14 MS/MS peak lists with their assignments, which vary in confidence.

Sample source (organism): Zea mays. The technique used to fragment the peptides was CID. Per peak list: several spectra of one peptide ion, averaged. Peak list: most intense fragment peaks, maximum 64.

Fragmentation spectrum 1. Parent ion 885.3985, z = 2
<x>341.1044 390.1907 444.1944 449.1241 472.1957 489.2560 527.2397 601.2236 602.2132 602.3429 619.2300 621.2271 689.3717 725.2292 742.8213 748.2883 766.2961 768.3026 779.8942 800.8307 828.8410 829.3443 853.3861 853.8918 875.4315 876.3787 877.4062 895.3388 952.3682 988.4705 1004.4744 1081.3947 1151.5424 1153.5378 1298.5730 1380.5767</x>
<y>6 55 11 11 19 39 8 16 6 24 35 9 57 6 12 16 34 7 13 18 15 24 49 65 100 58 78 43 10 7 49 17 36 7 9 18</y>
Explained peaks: y8 (875.4315), parent-CH4SO++ iso1 (853.8918), parent-H2O++ (876.3787), y6 (689.3717), y3 (390.1907), parent-CH4SO++ (853.3861), y9 (1004.4744), b8 (895.3388), y4 (489.2560), y10 (1151.5424), b6 (619.2300), b7 (766.2961), y15++ iso1 (829.3443), y5 (602.3429), b5 (472.1957), b13 (1380.5767), b10 (1081.3947), b7-H2O (748.2883), b6-H2O (601.2236), y15++ (828.8410), y13++ (742.8213), internal DGEM(ox) (449.1241), b9 (952.3682), y11 (1298.5730)
Proposed peptide: LGDGEM(ox)FEGESLVQDK, very high, 99%
Explained intensity: 82%; Cleavages seen: 11 of 15

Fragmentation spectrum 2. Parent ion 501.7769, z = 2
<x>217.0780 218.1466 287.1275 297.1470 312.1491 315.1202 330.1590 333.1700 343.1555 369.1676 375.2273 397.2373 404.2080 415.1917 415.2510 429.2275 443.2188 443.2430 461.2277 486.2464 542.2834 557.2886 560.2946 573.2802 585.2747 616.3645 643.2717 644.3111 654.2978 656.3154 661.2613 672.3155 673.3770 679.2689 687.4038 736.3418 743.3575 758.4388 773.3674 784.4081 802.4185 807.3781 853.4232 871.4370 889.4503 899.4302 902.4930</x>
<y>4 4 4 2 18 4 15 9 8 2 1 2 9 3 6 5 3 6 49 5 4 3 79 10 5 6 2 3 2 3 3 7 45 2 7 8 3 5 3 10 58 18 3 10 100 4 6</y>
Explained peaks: y9 (889.4503), y6 (560.2946), y8 (802.4185), y5 (461.2277), y7 (673.3770), b3-H2O (312.1491), b3 (330.1590), y8-H2O (784.4081), y9-H2O (871.4370), y4 (404.2080), y3 (333.1700), internal VGAD (343.1555), b4 (443.2430), a4 (415.2510), internal SEIV (429.2275), y2 (218.1466), internal SE (217.0780), y6-H2O (542.2834), internal GADA (315.1202), y5-H2O (443.2188)
Proposed peptide: ISEIVGADAK, very high, 99%
Explained intensity: 78%; Cleavages seen: 8 of 9

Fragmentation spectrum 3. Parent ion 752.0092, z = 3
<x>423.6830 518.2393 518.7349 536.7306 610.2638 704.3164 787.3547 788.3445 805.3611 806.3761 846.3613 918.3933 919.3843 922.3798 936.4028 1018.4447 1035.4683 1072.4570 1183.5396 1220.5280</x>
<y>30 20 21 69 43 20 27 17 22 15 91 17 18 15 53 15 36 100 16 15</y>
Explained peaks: y8 (1072.4570), y6 (846.3613), y8++ (536.7306), b8 (936.4028), y9++ (610.2638), b9 (1035.4683), y6++ (423.6830), b7-H2O (787.3547), b7 (805.3611), b6 (704.3164), b8-H2O iso1 (919.3843), b7-H2O iso1 (788.3445), b8-H2O (918.3933), b7 iso1 (806.3761), b9-NH3 (1018.4447)
Proposed peptide: INDFDVTMVFPEPWC(cam)MPR, high, 90%
Explained intensity: 87%; Cleavages seen: 6 of 17

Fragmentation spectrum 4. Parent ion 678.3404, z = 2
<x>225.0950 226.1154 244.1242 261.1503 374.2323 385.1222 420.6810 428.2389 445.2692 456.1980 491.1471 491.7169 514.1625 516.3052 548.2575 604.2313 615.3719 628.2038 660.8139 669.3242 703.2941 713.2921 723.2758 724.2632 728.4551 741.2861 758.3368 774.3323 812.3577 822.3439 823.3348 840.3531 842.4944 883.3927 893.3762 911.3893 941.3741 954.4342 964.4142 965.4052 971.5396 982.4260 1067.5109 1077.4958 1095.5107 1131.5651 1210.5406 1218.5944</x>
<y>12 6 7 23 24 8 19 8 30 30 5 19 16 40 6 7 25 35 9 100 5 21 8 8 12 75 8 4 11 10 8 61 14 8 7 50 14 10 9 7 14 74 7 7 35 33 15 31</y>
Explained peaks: parent-H2O++ (669.3242), b6 (741.2861), b9 (982.4260), b7 (840.3531), b8 (911.3893), y5 (516.3052), b5 (628.2038), b10 (1095.5107), y10 (1131.5651), y11 (1218.5944), b8++ (456.1980), y4 (445.2692), y6 (615.3719), y3 (374.2323), y2 (261.1503), a6 (713.2921), b7++ (420.6810), b9++ (491.7169), b4 (514.1625), y8 (842.4944), y9 (971.5396), b2 (225.0950), y7 (728.4551), a7 (812.3577), a9 (954.4342), b7-H2O (822.3439), b9-H2O (964.4142), b6-NH3 (724.2632), a8 (883.3927), b6-H2O (723.2758), b3 (385.1222), b7-H2O iso1 (823.3348), y4-NH3 (428.2389), b9-NH3 (965.4052), b10-H2O (1077.4958), y2-NH3 (244.1242), a10 (1067.5109), b8-H2O (893.3762), b10++ (548.2575), internal SC(cam)EN (491.1471)
Proposed peptide: HSC(cam)ENIVAALNK, very high, 99%
Explained intensity: 93%; Cleavages seen: 10 of 11

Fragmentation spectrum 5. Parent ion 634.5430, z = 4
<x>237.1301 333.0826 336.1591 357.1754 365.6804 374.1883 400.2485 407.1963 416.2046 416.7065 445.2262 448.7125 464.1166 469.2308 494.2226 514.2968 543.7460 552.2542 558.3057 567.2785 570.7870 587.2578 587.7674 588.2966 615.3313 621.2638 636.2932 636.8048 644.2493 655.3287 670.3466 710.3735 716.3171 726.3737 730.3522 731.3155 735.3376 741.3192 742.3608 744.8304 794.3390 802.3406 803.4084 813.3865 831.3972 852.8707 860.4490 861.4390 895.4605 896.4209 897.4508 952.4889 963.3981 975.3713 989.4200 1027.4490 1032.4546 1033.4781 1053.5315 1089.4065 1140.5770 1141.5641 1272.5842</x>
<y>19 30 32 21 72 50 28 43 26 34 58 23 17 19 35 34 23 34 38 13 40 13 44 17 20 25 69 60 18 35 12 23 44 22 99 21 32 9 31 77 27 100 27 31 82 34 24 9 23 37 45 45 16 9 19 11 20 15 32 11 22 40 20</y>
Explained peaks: y15++ (802.3406), b7 (730.3522), b8 (831.3972), y14++ (744.8304), b7++ (365.6804), y12++ (636.2932), y12++ iso1 (636.8048), b4 (445.2262), b3 (374.1883), y9 (952.4889), y13++ (716.3171), b8-H2O++ (407.1963), y11++ (570.7870), b5 (558.3057), y5 (514.2968), y16++ (852.8707), y10 (1053.5315), b8-H2O (813.3865), internal N(deam)GC(cam) (333.0826), y4 (400.2485), a8 (803.4084), b8++ (416.2046), b11-H2O++ (543.7460), y8 (895.4605), y11 (1140.5770), internal ALGD (357.1754), b6 (615.3313), y19++ (989.4200), b2 (237.1301), internal N(deam)GC(cam)M (464.1166)
Proposed peptide: HVHALGDTTN(deam)GC(cam)MSTGPHFNPVGK, very high, 99%
Explained intensity: 62%; Cleavages seen: 17 of 23; Protein: Superoxide dismutase [Cu-Zn] 2 (SODCC.1, P11428); Position in protein: 44-67; Organism: Zea mays

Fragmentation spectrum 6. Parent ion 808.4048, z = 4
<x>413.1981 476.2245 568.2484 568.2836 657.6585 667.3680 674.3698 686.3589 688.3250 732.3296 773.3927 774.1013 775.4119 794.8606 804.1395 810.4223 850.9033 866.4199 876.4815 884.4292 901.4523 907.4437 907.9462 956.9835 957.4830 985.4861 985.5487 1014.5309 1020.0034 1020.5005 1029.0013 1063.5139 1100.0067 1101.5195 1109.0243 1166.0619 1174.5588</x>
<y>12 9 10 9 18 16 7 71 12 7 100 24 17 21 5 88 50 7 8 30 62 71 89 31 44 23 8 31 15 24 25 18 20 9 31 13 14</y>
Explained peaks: y7 (773.3927), b15++ iso1 (907.9462), y6 (686.3589), b15++ (907.4437), y8 (901.4523), b14++ (850.9033), b16++ iso1 (957.4830), b16++ (956.9835), b19++ (1109.0243), y9 (1014.5309), y8-NH3 (884.4292), b18++ (1029.0013), b18-NH3++ (1020.5005), b17++ (985.4861), b19-H2O++ (1100.0067), b18-H2O++ (1020.0034), y10 (1174.5588), b11++ (688.3250), internal SPLD (413.1981), b5 (568.2484), y4 (476.2245), parent-NH3++++ (804.1395)
Proposed peptide: HELGMNYNFIRPDLIVGSC(cam)LQSPLDVDK, high, 90%
Explained intensity: 74%; Cleavages seen: 12 of 27

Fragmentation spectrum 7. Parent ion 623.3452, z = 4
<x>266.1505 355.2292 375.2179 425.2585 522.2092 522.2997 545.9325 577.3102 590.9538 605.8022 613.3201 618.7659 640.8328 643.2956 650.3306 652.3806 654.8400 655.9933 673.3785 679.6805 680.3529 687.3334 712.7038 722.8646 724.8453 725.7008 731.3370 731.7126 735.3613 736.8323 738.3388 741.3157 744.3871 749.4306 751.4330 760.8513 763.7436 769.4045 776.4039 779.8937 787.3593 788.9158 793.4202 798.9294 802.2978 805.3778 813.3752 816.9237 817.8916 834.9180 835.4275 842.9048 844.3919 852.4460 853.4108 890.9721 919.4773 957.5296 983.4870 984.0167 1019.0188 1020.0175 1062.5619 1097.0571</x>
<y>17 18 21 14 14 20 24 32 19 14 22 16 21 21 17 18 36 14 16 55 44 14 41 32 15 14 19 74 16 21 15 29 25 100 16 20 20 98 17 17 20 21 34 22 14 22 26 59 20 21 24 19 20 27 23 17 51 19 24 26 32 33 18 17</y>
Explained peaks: y6 (749.4306), y21+++ (769.4045), y20+++ (731.7126), y18+++ (679.6805), y16++ (919.4773), y19+++ (712.7038), y18++ (1019.0188), y21++++ (577.3102), b19++ (984.0167), y17++ (983.4870), y16+++ (613.3201), y6++ (375.2179), y8 (957.5296), y5 (652.3806), b4 (355.2292), y20++ (1097.0571), y15++ (890.9721), y3 (425.2585), y17+++ (655.9933)
Proposed peptide: IALGVAQGLAHLHHDHAPQVLHR, very high, 99%
Explained intensity: 41%; Cleavages seen: 12 of 22

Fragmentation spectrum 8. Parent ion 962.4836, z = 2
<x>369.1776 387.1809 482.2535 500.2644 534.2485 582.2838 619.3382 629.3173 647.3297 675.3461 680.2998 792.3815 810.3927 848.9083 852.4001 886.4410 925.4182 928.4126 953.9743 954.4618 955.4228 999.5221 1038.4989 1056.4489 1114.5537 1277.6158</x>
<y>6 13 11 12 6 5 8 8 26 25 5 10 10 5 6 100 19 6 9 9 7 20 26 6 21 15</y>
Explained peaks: y8 (886.4410), b9 (1038.4989), b6 (647.3297), y6 (675.3461), y10 (1114.5537), y9 (999.5221), b8 (925.4182), y11 (1277.6158), b4 (387.1809), b5 (500.2644), b5-H2O (482.2535), b7 (810.3927), b7-H2O (792.3815), b6-H2O (629.3173), a6 (619.3382)
Proposed peptide: LDGTLFYDIPNPFQAGR, high, 90%
Explained intensity: 82%; Cleavages seen: 7 of 16

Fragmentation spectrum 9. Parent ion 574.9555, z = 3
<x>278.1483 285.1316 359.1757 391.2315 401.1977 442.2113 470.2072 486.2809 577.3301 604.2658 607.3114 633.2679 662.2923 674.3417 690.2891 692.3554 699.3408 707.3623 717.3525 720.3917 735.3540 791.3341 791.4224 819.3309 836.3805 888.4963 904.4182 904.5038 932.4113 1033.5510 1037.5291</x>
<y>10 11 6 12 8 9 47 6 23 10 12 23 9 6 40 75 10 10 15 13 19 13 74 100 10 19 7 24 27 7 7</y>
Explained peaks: b7 (819.3309), y6 (692.3554), y7 (791.4224), b4 (470.2072), b6 (690.2891), b8 (932.4113), y8 (904.5038), y5 (577.3301), b5 (633.2679), a7 (791.3341), y3 (391.2315), b2 (285.1316), y2 (278.1483), a6 (662.2923), a4 (442.2113), internal VDSV (401.1977), a8 (904.4182), y9 (1033.5510), y6-H2O (674.3417)
Proposed peptide: HFGQYGEIVDSVIMK, very high, 99%
Explained intensity: 79%; Cleavages seen: 10 of 14

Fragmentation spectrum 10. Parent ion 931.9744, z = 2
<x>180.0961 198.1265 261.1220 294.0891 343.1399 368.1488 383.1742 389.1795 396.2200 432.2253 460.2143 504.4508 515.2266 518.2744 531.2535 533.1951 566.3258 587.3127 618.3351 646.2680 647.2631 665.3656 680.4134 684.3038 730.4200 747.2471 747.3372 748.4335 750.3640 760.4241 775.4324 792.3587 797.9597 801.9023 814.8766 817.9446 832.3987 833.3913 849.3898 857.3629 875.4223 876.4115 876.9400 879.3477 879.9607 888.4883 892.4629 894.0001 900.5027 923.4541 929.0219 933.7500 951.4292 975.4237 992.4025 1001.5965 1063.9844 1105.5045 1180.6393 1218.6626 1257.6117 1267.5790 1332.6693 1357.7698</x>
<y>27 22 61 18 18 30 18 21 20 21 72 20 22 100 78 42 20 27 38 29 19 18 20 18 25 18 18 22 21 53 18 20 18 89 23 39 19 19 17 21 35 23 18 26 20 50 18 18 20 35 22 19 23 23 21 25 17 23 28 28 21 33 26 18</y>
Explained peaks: y4 (518.2744), y15++ (801.9023), b5 (531.2535), b4 (460.2143), b2 (261.1220), y8 (888.4883), y16++ (875.4223), parent-NH3++ (923.4541), b6 (646.2680), y12 (1332.6693), y6 (730.4200), b9 (975.4237), a4 (432.2253), b3 (389.1795), b4-CH4SO (396.2200), b6 iso1 (647.2631), b7 (747.3372)
Proposed peptide: IM(ox)QAADTDISALVEIEK, very high, 99%
Explained intensity: 40%; Cleavages seen: 10 of 16

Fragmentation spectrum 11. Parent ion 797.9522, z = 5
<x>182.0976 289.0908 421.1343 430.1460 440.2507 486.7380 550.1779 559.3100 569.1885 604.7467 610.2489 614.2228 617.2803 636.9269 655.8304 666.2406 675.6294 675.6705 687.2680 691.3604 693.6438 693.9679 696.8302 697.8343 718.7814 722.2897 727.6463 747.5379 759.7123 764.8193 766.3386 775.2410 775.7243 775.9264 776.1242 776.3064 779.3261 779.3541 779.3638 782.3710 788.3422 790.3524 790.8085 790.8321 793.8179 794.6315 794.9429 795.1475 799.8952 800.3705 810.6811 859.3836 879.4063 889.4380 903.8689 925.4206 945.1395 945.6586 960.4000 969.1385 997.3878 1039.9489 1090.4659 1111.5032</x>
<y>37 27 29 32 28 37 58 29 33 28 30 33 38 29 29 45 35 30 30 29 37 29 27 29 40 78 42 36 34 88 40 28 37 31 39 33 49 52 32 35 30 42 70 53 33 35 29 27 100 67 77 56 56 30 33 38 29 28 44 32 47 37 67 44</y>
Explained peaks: b12++ (722.2897), y22+++ (810.6811), y20++ (1090.4659), y16+++ (617.2803), y16++ (925.4206), y19+++ (693.6438), y19++ (1039.9489), b15++ (903.8689), y7 (889.4380), y11++ (655.8304), y19+++ iso1 (693.9679)
Proposed peptide: IPVC(cam)QYDHEDDAIYSTGGDATDHN(deam)GHLNSESWKPR, low, 55%

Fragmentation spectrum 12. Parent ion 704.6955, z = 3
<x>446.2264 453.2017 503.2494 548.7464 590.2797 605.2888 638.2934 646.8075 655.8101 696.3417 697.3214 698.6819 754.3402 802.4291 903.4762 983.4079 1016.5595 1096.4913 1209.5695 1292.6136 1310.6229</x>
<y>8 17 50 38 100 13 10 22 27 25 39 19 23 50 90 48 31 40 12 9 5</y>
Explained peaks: y6 (590.2797), y9 (903.4762), y8 (802.4291), y5 (503.2494), b9 (983.4079), b10 (1096.4913), b6 (697.3214), b10++ (548.7464), y10 (1016.5595), b12++ (655.8101), b13-H2O++ (696.3417), b7 (754.3402), b12-H2O++ (646.8075), parent-H2O+++ (698.6819), b4 (453.2017), b11++ (605.2888), b11 (1209.5695), b12-H2O (1292.6136), y4 (446.2264), b12 (1310.6229)
Proposed peptide: HLSDPFGNN(deam)LLTVISGAAER, low, 60% / HLSDPFGN(deam)NLLTVISGAAER, very low, 35%
Positional isomers that this scan does not fully resolve.

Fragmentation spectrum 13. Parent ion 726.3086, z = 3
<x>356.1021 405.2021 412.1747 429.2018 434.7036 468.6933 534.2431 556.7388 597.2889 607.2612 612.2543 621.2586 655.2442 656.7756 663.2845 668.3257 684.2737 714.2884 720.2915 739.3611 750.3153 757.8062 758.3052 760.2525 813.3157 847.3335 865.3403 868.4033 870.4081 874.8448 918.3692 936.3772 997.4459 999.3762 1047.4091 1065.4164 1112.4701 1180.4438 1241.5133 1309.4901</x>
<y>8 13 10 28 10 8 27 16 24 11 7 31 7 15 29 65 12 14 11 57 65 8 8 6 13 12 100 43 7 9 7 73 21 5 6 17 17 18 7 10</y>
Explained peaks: y7 (865.3403), y8 (936.3772), b7 (668.3257), y6 (750.3153), b8 (739.3611), b9 (868.4033), b12++ (621.2586), y5 (663.2845), b4 (429.2018), y4 (534.2431), b6 (597.2889), b10 (997.4459), y10 (1180.4438), y9 (1065.4164), b11 (1112.4701), b11++ (556.7388), b13++ (656.7756), b14++ (714.2884), b16-H2O++ (813.3157), y3 (405.2021), y7-H2O (847.3335), parent-H2O+++ (720.2915), b9++ (434.7036), y11 (1309.4901), b4-NH3 (412.1747), y16++ (874.8448), y8++ (468.6933), b15++ iso1 (758.3052), b15++ (757.8062), b12 (1241.5133), y11++ (655.2442), b12-H2O++ (612.2543), y8-H2O (918.3692), y9-H2O (1047.4091)
Proposed peptide: KDNAPAAAEEDEADSEETER, very high, 99%
Explained intensity: 94%; Cleavages seen: 13 of 19

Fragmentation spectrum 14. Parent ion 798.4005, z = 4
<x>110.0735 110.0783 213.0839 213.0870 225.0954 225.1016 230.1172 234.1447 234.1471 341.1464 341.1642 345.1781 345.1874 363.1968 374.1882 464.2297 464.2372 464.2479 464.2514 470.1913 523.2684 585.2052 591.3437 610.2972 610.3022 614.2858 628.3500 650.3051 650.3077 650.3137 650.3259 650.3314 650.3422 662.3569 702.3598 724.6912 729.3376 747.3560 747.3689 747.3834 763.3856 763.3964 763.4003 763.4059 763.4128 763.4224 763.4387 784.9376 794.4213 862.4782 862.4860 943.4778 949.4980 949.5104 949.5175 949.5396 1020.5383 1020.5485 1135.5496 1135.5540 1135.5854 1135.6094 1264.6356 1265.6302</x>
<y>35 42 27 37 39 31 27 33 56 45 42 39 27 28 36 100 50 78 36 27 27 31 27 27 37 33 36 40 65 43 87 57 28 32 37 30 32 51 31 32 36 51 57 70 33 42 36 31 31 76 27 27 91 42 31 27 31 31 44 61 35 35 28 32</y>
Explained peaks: y8 (949.4980), y7 (862.4782), y10 (1135.5540), y6 (763.4003), b7 (747.3560), y4 (464.2372), internal PDQ (341.1464), y5 (650.3137), y3-H2O (345.1781), b2 (225.0954), b7++ (374.1882), b12++ (628.3500), imm H (110.0735), y2 (234.1447), b7-H2O (729.3376), y11 iso1 (1265.6302), y9 (1020.5383), b15-H2O++ (784.9376), y3 (363.1968), y11 (1264.6356), internal PDQE (470.1913), b5 (523.2684), b6 (610.2972), b9 (943.4778)
Proposed peptide: HSLGQSHPVKLAPFSPDQEDASVLWTESK, very high, 99%
Explained intensity: 37%; Cleavages seen: 16 of 28